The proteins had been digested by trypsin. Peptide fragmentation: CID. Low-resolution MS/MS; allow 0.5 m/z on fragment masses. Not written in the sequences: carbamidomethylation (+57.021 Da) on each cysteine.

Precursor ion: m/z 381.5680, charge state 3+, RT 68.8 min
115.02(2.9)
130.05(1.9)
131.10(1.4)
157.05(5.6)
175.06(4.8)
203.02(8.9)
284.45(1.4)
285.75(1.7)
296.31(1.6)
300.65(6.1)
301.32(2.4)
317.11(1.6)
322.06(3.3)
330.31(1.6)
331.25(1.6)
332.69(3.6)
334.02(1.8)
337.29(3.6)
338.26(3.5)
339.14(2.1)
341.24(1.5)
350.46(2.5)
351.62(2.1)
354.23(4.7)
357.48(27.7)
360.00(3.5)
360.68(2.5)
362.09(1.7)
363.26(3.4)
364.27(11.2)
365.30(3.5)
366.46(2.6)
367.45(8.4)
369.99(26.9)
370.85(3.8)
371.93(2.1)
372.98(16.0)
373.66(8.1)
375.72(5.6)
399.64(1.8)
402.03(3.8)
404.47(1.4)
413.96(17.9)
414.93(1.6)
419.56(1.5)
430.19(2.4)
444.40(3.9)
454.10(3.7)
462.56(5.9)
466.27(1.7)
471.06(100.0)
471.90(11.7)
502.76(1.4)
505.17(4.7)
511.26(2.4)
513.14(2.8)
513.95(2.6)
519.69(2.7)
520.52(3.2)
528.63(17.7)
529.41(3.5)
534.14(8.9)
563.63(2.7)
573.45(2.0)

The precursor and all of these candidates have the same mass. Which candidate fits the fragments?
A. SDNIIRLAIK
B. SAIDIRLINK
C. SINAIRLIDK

(A)
Matching b and y ions: 12 for A, 3 for B and 5 for C.

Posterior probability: 99%
Peak assignments: 471.06 = y8(2+), 357.48 = y6(2+), 413.96 = y7(2+), 528.63 = y9(2+), 203.02 = b2, 175.06 = a2, 444.40 = y4, 430.19 = b4